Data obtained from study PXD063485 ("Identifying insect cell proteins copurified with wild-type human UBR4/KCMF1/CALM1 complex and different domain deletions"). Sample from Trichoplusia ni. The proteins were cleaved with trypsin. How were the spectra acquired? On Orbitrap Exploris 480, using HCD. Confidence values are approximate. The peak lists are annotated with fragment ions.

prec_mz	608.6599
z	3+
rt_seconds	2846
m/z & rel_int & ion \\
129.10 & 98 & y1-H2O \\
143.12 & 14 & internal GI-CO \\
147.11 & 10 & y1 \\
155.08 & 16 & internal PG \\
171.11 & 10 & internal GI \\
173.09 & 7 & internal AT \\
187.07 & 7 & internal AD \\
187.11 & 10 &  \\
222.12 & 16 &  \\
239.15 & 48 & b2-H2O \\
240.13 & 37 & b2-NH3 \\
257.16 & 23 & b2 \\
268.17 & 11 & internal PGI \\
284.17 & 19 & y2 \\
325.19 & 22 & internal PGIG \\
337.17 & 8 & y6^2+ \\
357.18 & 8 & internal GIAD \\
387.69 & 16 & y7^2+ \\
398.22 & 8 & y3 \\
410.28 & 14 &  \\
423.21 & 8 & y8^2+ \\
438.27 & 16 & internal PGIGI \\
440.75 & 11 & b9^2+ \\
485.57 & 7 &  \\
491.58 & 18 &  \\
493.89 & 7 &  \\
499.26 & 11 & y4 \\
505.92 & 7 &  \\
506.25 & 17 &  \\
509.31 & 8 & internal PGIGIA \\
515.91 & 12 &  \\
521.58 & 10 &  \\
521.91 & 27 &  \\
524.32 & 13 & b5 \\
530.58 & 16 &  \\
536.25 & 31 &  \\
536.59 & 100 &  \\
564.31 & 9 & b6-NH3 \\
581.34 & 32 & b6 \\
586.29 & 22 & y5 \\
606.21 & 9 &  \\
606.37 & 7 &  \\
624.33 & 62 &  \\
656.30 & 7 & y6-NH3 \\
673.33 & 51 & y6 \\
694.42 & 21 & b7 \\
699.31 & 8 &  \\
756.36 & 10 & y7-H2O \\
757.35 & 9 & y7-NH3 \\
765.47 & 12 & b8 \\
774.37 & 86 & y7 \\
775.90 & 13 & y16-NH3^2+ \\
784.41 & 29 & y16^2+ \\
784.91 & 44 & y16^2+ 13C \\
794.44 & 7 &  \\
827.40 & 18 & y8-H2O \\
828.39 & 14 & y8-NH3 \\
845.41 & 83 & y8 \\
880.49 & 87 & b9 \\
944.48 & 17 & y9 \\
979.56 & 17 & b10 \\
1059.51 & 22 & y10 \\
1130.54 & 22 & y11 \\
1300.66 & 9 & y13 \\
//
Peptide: KQPGIGIADVATSSTNHK (confident, 99%)
PTMs: none
Calculated mass: 1822.9537 Da
Mass error: +2.3 ppm
Bond coverage: 14 of 17
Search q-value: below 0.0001
Observed mass: 1822.958 Da
Residues the ladder does not order: K1-Q2, P3-I5